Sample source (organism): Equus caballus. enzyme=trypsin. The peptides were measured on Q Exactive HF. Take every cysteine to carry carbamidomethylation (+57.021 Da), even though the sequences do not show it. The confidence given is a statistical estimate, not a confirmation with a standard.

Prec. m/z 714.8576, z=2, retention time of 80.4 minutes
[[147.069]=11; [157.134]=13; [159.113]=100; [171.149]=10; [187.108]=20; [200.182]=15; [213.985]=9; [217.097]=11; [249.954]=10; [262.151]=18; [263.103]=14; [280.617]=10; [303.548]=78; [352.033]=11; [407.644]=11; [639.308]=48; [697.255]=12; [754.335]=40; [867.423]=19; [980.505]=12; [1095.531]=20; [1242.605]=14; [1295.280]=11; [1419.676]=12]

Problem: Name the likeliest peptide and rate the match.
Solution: SVFDLIDTFQ(+0.98)SR
Confidence: strong, 95%

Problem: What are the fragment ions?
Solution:
a2 159.113
b2 187.108
y2 262.151
internal-FD 263.103
y5 639.308
y6 754.335
y7 867.423
y8 980.505
y9 1095.531
y10 1242.605